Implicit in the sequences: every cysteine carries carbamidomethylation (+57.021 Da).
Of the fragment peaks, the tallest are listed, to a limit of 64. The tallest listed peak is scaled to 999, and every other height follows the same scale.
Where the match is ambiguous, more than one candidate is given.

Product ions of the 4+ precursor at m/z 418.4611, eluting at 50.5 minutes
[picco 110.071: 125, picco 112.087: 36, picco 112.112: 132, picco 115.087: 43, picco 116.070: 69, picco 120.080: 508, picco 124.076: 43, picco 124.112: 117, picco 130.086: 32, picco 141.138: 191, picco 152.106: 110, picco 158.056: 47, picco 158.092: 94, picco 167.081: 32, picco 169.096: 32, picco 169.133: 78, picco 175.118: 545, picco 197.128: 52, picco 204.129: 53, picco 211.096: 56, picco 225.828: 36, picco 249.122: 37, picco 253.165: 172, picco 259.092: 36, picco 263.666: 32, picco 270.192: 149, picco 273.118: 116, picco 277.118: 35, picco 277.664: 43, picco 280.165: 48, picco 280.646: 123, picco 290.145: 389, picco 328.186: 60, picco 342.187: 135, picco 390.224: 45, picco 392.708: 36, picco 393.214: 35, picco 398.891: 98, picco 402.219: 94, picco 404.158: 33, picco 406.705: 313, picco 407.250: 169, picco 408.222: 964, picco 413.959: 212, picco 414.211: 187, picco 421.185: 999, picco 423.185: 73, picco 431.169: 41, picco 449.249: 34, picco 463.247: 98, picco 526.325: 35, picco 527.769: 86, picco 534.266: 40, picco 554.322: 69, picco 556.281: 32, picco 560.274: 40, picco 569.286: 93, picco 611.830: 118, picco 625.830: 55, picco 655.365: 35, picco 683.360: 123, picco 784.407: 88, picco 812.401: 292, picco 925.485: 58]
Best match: LRHFEELET(-h2o)IMDR (prob. 85%); else LRHFEELE(-h2o)TIMDR (prob. 5%)
The peaks do not settle the modification site.
Mods: dehydration on T9 | Chemical formula: C73H115N21O22S | Monoisotopic mass: 1669.8246 Da | Precursor mass error: -5.6 ppm | Matched intensity: 68% | Bond coverage: 11 of 12 | Measured neutral mass: 1669.815 Da | Stretches of unproven order: L1-R2
Peaks accounted for for the first candidate:
- 175.118: y1
- 290.145: y2
- 421.185: y3
- 211.096: y3²⁺
- 534.266: y4
- 270.192: b2
- 407.250: b3
- 204.129: b3²⁺
- 554.322: b4
- 277.664: b4²⁺
- 683.360: b5
- 342.187: b5²⁺
- 812.401: b6
- 406.705: b6²⁺
- 925.485: b7
- 463.247: b7²⁺
- 527.769: b8²⁺
- 569.286: b9²⁺
- 625.830: b10²⁺
- 158.092: y1-NH3
- 273.118: y2-NH3
- 404.158: y3-NH3
- 253.165: b2-NH3
- 390.224: b3-NH3
- 526.325: a4
- 655.365: a5
- 784.407: a6
- 413.959: parent-H2O⁴⁺
- 169.133: int(T(-h2o)I-CO)
- 197.128: int(T(-h2o)I)
- 249.122: int(FE-CO)
- 259.092: int(EE)
- 277.118: int(FE)
- 110.071: immonium H
- 112.087: immonium R-NH3
- 120.080: immonium F
- 414.211: parent-H2O⁴⁺ iso1

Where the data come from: Biological source: Homo sapiens. Sample details: strain: Expi293F; material: purified recombinant PBAF complex bound to acetylated nucleosome; treatment: DSS cross-linking with ADP-BeF3. Proteins were proteolysed with trypsin. Precursors were fragmented using HCD; instrument: Q Exactive.